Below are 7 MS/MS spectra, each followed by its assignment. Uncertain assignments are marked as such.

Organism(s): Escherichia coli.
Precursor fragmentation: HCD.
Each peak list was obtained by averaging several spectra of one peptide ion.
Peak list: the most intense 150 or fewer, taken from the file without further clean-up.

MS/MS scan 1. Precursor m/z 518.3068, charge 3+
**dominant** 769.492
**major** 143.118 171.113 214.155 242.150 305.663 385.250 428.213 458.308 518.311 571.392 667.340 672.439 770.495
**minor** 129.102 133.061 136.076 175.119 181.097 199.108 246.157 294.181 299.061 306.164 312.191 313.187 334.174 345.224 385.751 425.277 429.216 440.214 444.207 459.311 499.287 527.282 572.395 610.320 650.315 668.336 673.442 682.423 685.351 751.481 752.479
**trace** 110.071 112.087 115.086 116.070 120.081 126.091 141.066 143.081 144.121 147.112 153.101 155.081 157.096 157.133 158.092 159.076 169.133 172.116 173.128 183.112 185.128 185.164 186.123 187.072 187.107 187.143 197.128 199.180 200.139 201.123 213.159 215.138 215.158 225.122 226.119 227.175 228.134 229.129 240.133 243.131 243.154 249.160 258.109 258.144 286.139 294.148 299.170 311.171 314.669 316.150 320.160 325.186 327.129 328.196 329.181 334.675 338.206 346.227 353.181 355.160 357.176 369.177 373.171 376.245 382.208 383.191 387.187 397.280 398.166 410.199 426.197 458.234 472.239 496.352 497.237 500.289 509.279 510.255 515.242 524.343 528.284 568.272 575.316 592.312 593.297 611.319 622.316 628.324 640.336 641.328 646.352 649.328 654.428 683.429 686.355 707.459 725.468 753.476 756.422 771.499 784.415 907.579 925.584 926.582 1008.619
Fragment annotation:
  769.492 y7
  428.213 b4
  672.439 y6
  385.250 y7++
  571.392 y5
  143.118 a1
  770.495 y7 13C
  458.308 y4
  242.150 b2
  667.340 b7-H2O
  214.155 a2
  518.311 precursor+++
  171.113 b1
  199.108 int. PT
  527.282 b5
  751.481 y7-H2O
  345.224 y3
  175.119 y1
  385.751 y7++ 13C
  685.351 b7
  313.187 b3
  181.097 int. PT-H2O
  673.442 y6 13C
  572.395 y5 13C
  499.287 a5
  429.216 b4 13C
  129.102 int. GV-CO
  610.320 b6-H2O
  668.336 b7-H2O 13C
  294.181 int. PTL-H2O
  312.191 int. PTL
  752.479 y7-H2O 13C
  425.277 int. PTLL
  459.311 y4 13C
  246.157 y2
  628.324 b6
  197.128 int. VP
  373.171 int. DVTG
  771.499 y7 13C2
  925.584 y9
  201.123 int. VT
  258.144 int. VTG
  686.355 b7 13C
  397.280 int. LLVA
  528.284 b5 13C
  611.319 b6-H2O 13C
  243.154 b2 13C
  907.579 y9-H2O
  229.129 y2-NH3
  240.133 int. VTG-H2O
  784.415 b8
  1008.619 y10-H2O
  654.428 y6-H2O
  159.076 int. TG
  500.289 a5 13C
  187.143 int. TL-CO
  258.109 int. AAD
  215.138 int. TL
  158.092 y1-NH3
  387.187 int. ADVT
  524.343 int. PTLLV
  376.245 y7-H2O++
  328.196 y3-NH3
  227.175 int. LL
  215.158 a2 13C
  346.227 y3 13C
  144.121 a1 13C
  173.128 int. VT-CO
  753.476 y7-H2O 13C2
  286.139 int. ADV
  357.176 int. AADV
  756.422 a8
  183.112 int. VT-H2O
  199.180 int. LL-CO
  926.582 y9 13C
  141.066 int. TG-H2O
  172.116 b1 13C
  169.133 int. VP-CO
  115.086 int. AA-CO
  213.159 int. LV
  316.150 int. DVT
  187.072 int. AD
  112.087 imm. R-NH3
  185.164 int. LV-CO
  157.096 int. GV
  143.081 int. AA
  410.199 b4-H2O
Call: (cam)-LAADVTGVPTLLVAR
Assignment confidence: 99%
Backbone bonds with an ion: 14 of 14
Taxon: Escherichia coli
Residues the ladder does not order: none

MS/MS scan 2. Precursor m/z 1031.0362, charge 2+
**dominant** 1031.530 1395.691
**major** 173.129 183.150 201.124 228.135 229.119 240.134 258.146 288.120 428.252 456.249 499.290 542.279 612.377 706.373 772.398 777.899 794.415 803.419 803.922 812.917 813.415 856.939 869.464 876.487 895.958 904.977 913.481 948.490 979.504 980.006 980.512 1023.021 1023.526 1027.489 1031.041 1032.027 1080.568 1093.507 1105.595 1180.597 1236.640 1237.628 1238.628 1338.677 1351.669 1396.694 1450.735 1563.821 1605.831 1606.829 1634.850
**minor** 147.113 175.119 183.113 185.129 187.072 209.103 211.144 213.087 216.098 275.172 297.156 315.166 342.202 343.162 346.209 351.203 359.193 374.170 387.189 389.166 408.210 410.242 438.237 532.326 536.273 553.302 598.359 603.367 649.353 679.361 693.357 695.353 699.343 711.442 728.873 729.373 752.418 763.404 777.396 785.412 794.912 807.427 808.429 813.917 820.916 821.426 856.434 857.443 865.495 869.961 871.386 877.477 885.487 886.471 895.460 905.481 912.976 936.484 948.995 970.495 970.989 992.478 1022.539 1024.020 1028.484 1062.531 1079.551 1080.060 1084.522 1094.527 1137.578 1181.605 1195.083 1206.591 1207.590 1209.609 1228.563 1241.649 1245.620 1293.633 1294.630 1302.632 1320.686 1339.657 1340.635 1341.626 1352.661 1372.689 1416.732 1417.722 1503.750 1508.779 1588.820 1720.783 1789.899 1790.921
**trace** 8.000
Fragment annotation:
  1395.691 y12
  1237.628 y10
  1605.831 y14
  201.124 a2
  1606.829 y14 13C
  706.373 b7-NH3
  1396.694 y12 13C
  1031.041 precursor++
  803.419 y14++
  428.252 a4
  803.922 y14++ 13C
  229.119 b2
  1236.640 b12-NH3
  1180.597 y9
  1338.677 y11
  1238.628 y10 13C
  456.249 b4
  258.146 y2-NH3
  794.415 y14-H2O++
  216.098 int. GTG
  1181.605 y9 13C
  147.113 y1
  342.202 b3
  808.429 y6
  343.162 int. DLN
  807.427 b8-NH3
  553.302 b5
  649.353 b6-NH3
  1508.779 y13
  438.237 y3
  936.484 y7
  794.912 y14-H2O++ 13C
  536.273 b5-NH3
  1022.539 precursor-NH3++
  1588.820 y14-NH3
  275.172 y2
Call: LDLNPIGTGPFQLQQ(deam)YQK
Assignment confidence: 55%
Alternatives: LDLNPIGTGPFQLQ(deam)QYQK (35%); LDLNPIGTGPFQLQQYQ(deam)K (5%)
Positional isomers that this scan does not fully resolve.
Taxon: Escherichia coli

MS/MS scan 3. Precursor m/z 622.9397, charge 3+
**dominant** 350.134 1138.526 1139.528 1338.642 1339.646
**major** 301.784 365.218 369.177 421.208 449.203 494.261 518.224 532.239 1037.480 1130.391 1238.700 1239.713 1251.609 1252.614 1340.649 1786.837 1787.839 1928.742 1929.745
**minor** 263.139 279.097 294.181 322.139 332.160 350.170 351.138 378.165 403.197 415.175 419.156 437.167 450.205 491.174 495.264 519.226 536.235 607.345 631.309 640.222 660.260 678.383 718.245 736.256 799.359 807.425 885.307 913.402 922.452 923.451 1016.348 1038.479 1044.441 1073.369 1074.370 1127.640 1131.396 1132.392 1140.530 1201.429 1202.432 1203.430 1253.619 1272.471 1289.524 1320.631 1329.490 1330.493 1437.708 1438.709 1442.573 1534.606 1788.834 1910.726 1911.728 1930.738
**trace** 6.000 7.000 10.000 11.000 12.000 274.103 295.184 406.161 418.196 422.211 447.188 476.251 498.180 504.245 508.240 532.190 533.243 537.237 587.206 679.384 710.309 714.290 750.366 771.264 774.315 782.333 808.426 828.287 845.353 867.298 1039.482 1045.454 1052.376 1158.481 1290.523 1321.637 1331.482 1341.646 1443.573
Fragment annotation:
  350.134 b3
  1138.526 y10
  1139.528 y10 13C
  1251.609 y11
  1037.480 y9
  449.203 b4
  1252.614 y11 13C
  365.218 y3
  494.261 y4
  421.208 a4
  518.224 b5-H3PO4
  351.138 b3 13C
  922.452 y8
  1038.479 y9 13C
  1140.530 y10 13C2
  631.309 b6-H3PO4
  678.383 y6
  294.181 y2
  607.345 y5
  807.425 y7
  263.139 int. YV
  1320.631 y12-H3PO4
  923.451 y8 13C
  322.139 a3
  279.097 int. DY
  1253.619 y11 13C2
  519.226 b5-H3PO4 13C
  378.165 int. DYV
  450.205 b4 13C
  495.264 y4 13C
  808.426 y7 13C
  1039.482 y9 13C2
  1321.637 y12-H3PO4 13C
  422.211 a4 13C
  476.251 y4-H2O
  679.384 y6 13C
  295.184 y2 13C
Call: ADYVS(ph)ITDDEALEAFK
Assignment confidence: 70%
Alternatives: ADYVSIT(ph)DDEALEAFK (25%)
Positional isomers that this scan does not fully resolve.
Taxon: Escherichia coli

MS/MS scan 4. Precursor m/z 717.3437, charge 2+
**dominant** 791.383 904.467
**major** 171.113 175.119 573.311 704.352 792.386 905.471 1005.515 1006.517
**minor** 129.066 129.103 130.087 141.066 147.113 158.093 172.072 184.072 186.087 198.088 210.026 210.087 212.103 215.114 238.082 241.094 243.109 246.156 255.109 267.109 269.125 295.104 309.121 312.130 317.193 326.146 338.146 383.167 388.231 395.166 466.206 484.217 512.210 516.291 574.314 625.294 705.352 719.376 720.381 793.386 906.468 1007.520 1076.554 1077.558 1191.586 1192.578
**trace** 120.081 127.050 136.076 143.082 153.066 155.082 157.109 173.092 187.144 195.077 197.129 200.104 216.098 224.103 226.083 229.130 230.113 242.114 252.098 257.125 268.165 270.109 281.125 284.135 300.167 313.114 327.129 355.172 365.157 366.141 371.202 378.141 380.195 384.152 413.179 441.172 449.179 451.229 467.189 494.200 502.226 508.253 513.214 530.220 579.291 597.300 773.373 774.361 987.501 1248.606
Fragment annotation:
  791.383 y8
  904.467 y9
  1005.515 y10
  573.311 y6
  792.386 y8 13C
  704.352 y7
  905.471 y9 13C
  175.119 y1
  1006.517 y10 13C
  1076.554 y11
  574.314 y6 13C
  705.352 y7 13C
  388.231 y4
  246.156 y2
  512.210 b7-H2O
  243.109 b4
  1077.558 y11 13C
  129.066 b2
  186.087 b3
  793.386 y8 13C2
  317.193 y3
  1191.586 y12
  516.291 y5
  215.114 a4
  1007.520 y10 13C2
  158.093 a3
  1192.578 y12 13C
  906.468 y9 13C2
  625.294 b8-H2O
  172.072 int. GGG
  774.361 y8-NH3
  173.092 int. AT
  371.202 y4-NH3
  773.373 y8-H2O
  987.501 y10-H2O
  513.214 b7-H2O 13C
  155.082 int. AT-H2O
  530.220 b7
  257.125 int. GQA
  300.167 y3-NH3
  229.130 y2-NH3
  143.082 int. AA
  502.226 a7
  1248.606 y13
  200.104 int. QA
  157.109 y1-H2O
Call: AGGGS(fo)ATLSMGQAAAR
Assignment confidence: 99%
Backbone bonds with an ion: 14 of 15
Taxon: Escherichia coli
Residues the ladder does not order: A1-G2

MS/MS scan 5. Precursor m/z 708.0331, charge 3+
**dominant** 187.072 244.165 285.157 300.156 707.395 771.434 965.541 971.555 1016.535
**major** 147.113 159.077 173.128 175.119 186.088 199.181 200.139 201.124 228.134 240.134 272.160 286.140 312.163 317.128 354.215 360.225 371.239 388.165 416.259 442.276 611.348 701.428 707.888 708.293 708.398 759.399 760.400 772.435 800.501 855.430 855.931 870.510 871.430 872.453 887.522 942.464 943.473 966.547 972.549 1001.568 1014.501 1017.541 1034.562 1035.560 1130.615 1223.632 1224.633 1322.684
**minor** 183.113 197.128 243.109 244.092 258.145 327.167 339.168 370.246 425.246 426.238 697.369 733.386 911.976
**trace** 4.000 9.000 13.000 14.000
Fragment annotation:
  300.156 b3
  187.072 b2
  244.165 y2
  965.541 y9
  855.430 y17++
  855.931 y17++ 13C
  966.547 y9 13C
  1223.632 y11
  159.077 a2
  228.134 int. LGG
  272.160 a3
  611.348 y6
  147.113 y1
  240.134 int. PAA
  1224.633 y11 13C
  354.215 y3-H2O
  1322.684 y12
  317.128 int. GGMA
  426.238 y4-NH3
  911.976 y18++
  697.369 y13++
  425.246 y4-H2O
Call: GEILGGMAAVEQ(deam)PEKPAAQPK
Assignment confidence: 99%
Backbone bonds with an ion: 10 of 20
Taxon: Escherichia coli
Residues the ladder does not order: G1-E2, G5-A8, E11-Q12, P13-K15, P16-Q19

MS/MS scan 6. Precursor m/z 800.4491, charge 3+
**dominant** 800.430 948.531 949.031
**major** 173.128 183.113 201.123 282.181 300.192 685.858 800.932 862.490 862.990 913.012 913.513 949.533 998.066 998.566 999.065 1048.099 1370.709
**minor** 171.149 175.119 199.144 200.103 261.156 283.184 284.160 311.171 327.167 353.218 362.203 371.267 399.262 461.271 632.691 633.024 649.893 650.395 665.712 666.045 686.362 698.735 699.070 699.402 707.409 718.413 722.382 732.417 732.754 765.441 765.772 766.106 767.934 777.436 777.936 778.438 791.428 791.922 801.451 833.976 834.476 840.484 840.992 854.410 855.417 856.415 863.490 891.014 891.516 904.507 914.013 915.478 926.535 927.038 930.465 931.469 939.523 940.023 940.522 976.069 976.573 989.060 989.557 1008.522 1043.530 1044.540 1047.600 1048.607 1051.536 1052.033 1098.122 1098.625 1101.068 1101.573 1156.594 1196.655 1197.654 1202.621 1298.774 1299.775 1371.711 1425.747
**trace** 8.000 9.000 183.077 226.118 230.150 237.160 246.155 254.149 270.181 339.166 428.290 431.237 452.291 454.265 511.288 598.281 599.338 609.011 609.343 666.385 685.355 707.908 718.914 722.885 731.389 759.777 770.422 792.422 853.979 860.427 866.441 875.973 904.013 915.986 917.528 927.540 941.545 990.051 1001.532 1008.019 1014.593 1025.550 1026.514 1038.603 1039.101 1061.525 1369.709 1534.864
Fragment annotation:
  282.181 b3-H2O
  201.123 b2
  300.192 b3
  183.113 b2-H2O
  173.128 a2
  362.203 y3
  649.893 y11++
  650.395 y11++ 13C
  1298.774 y11
  261.156 y2
  399.262 b4
  707.409 y12++
  283.184 b3-H2O 13C
  371.267 a4
  461.271 y4
  1299.775 y11 13C
  707.908 y12++ 13C
  917.528 y8
  1014.593 y9
  452.291 b5-H2O
  270.181 int. VVA
Call: VTVVATGIGM(cam)DKRPEITLVTNK
Assignment confidence: 85%
Alternatives: none of these (15%)
Backbone bonds with an ion: 10 of 21
Taxon: Escherichia coli
Residues the ladder does not order: V1-T2, A5-M10, K12-R13, E15-L18, N21-K22

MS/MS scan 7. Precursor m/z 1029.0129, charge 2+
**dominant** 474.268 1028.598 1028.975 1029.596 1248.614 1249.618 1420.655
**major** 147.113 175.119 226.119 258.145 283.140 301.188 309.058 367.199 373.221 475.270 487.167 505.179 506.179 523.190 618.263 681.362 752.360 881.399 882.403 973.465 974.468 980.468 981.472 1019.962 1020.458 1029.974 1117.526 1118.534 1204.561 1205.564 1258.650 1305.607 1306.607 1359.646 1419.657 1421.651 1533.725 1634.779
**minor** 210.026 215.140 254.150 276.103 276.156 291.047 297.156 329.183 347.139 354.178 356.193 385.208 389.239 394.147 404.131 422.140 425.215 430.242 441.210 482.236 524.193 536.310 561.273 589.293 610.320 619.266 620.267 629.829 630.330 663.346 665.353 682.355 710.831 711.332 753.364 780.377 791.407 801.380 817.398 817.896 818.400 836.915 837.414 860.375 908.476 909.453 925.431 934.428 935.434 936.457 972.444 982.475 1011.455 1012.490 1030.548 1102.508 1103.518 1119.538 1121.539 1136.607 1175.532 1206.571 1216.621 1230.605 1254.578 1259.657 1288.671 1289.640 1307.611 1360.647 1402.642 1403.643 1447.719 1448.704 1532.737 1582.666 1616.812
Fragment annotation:
  1248.614 y11
  1249.618 y11 13C
  226.119 int. PAG
  752.360 b15-H2O++
  367.199 b4-H2O
  1359.646 y12-NH3
  681.362 b7
  147.113 y1
  258.145 y2-H2O
  283.140 int. GPQ
  425.215 int. PQAQ
  297.156 int. PQA
  837.414 y15++ 13C
  1360.647 y12-NH3 13C
  908.476 y7
  682.355 b7 13C
  1448.704 y13 13C
  665.353 y5
  836.915 y15++
  276.156 y2
  1230.605 y11-H2O
  354.178 int. GPQA
  610.320 b6
  385.208 b4
  1447.719 y13
  663.346 b7-H2O
  780.377 y6
  791.407 b8-H2O
  536.310 y4
  389.239 y3
Call: (fo)-VLSGPQAQPAGDKDEFIEK
Assignment confidence: 75%
Alternatives: VLS(fo)GPQAQPAGDKDEFIEK (25%)
Positional isomers that this scan does not fully resolve.